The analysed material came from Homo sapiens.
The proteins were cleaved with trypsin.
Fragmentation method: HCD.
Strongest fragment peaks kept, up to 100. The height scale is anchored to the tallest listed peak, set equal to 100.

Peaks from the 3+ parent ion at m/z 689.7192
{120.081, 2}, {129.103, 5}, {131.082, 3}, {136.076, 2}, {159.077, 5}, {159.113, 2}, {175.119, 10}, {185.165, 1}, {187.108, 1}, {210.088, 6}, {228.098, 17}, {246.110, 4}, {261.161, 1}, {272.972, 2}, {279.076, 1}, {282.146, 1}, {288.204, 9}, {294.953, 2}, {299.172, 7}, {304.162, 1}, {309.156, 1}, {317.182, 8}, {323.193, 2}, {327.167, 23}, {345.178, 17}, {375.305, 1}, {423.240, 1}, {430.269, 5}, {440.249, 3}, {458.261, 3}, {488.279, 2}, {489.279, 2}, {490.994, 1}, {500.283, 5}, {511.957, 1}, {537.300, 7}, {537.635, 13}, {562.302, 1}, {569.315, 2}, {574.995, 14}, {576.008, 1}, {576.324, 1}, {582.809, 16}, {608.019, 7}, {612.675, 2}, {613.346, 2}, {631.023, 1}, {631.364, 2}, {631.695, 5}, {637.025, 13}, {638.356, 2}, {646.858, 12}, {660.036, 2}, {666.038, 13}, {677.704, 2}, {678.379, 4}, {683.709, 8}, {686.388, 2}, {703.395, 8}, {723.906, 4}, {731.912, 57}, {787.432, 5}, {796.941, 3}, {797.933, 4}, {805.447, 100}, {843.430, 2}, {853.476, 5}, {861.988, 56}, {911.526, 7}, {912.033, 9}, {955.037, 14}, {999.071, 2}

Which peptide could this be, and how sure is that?
ASSVIFGLKGYVAERKGER (prob. 0.99)

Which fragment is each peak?
175.12 (y1), 304.16 (y2), 489.28 (y4), 323.19 (y5++), 582.81 (y10++), 646.86 (y11++), 703.40 (y12++), 731.91 (y13++), 805.45 (y14++), 861.99 (y15++), 911.53 (y16++), 608.02 (y16+++), 955.04 (y17++), 637.03 (y17+++), 666.04 (y18+++), 159.08 (b2), 246.11 (b3), 345.18 (b4), 458.26 (b5), 796.94 (y14-NH3++), 853.48 (y15-NH3++), 228.10 (b3-H2O), 327.17 (b4-H2O), 440.25 (b5-H2O), 638.36 (b13-H2O++), 131.08 (a2), 317.18 (a4), 430.27 (a5), 683.71 (prec-H2O+++), 159.11 (int SV-CO), 187.11 (int SV), 261.16 (int IF), 120.08 (F immonium), 136.08 (Y immonium), 912.03 (y16++ isotope)